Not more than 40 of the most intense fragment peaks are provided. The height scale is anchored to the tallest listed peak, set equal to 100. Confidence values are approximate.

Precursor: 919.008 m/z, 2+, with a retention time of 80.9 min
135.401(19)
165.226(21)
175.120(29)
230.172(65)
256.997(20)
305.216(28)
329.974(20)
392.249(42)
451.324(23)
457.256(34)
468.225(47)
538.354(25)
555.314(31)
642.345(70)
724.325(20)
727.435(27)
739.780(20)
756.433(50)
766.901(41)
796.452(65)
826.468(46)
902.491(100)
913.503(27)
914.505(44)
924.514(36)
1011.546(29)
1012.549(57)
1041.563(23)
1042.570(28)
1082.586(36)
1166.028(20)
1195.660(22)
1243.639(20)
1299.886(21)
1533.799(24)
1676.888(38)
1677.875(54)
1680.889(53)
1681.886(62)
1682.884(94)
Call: [+304.2071]-SYSLASGAGGSGSK[+304.2071], 99%
Modified residues: a TMTpro tag on the N-terminus and a TMTpro tag on K14 | Theoretical neutral mass: 1835.9874 Da | Bonds covered: 9 of 13 | Measured neutral mass: 1836.001 Da | Residues the ladder does not order: G7-A8, G9-G12
Ions assigned:
135.401(19) <n/a>
165.226(21) <n/a>
175.120(29) <n/a>
230.172(65) <n/a>
256.997(20) <n/a>
305.216(28) <intact tag>
329.974(20) <n/a>
392.249(42) <b1>
451.324(23) <y1>
457.256(34) <n/a>
468.225(47) <n/a>
538.354(25) <y2>
555.314(31) <b2>
642.345(70) <b3>
724.325(20) <n/a>
727.435(27) <n/a>
739.780(20) <n/a>
756.433(50) <n/a>
766.901(41) <n/a>
796.452(65) <y6>
826.468(46) <b5>
902.491(100) <n/a>
913.503(27) <b6>
914.505(44) <n/a>
924.514(36) <y8>
1011.546(29) <y9>
1012.549(57) <n/a>
1041.563(23) <b8>
1042.570(28) <b8 isotope>
1082.586(36) <y10>
1166.028(20) <n/a>
1195.660(22) <y11>
1243.639(20) <n/a>
1299.886(21) <n/a>
1533.799(24) <n/a>
1676.888(38) <n/a>
1677.875(54) <n/a>
1680.889(53) <n/a>
1681.886(62) <n/a>
1682.884(94) <n/a>

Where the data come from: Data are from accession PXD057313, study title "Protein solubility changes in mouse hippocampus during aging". The analysed material came from Mus musculus. Recorded for this sample: run type: fraction series; material: hippocampus; fraction: 1. The peptides result from digestion with trypsin. Acquisition details: instrument Orbitrap Exploris 480, fragmentation HCD.